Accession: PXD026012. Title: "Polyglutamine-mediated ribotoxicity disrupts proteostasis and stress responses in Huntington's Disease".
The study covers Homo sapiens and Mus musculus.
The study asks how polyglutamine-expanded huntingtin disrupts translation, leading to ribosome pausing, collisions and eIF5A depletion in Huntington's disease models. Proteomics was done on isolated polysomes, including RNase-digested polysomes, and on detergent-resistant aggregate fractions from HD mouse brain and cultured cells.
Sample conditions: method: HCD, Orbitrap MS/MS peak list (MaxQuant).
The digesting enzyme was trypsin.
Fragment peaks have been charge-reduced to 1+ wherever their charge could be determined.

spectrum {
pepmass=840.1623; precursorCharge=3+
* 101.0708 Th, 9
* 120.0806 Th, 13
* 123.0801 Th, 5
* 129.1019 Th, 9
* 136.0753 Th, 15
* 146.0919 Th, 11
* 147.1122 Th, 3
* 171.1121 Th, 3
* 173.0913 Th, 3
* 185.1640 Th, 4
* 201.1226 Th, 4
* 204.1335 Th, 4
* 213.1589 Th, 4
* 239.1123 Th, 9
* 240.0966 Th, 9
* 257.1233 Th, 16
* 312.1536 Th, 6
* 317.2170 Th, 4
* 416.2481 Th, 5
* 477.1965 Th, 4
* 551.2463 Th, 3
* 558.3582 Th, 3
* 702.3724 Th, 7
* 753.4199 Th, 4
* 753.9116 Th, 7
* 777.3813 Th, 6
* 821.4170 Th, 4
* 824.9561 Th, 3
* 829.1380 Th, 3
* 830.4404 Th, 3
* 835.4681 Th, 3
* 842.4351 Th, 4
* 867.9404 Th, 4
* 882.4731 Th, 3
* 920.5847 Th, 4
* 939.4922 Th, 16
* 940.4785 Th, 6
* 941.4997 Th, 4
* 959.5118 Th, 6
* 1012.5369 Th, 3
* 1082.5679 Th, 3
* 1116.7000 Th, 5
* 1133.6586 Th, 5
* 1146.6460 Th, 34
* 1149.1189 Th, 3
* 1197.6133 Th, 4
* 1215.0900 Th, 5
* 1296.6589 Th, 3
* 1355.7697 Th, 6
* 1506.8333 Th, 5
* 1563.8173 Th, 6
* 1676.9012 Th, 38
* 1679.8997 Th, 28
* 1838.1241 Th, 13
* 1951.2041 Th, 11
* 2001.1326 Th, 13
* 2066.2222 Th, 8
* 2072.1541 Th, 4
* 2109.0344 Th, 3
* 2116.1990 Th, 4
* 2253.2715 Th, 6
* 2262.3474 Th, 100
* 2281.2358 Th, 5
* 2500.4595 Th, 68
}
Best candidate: QQPVDIPLRLLVPTQYVGAIIGK, 90%
Mods: none
Molecular formula: C117H196N30O31
Precursor error: -1.3 ppm
Explained intensity: 44%
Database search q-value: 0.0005
Source protein: Insulin-like growth factor 2 mRNA-binding protein 1 (Igf2bp1, O88477)
Position in protein: 191-213
Taxon: Mus musculus
Assigned peaks:
mz,ion
147.1122,y1
204.1335,y2
317.2170,y3
558.3582,y6
1146.6460,y11
1838.1241,y17
1951.2041,y18
2066.2222,y19
2262.3474,y21
257.1233,b2
129.1019,y1-H2O
239.1123,b2-H2O
240.0966,b2-NH3
551.2463,b5-NH3
2072.1541,b19-NH3
101.0708,a1
171.1121,internal IG
185.1640,internal LV-CO
213.1589,internal LV
312.1536,internal PVD
136.0753,imm. Y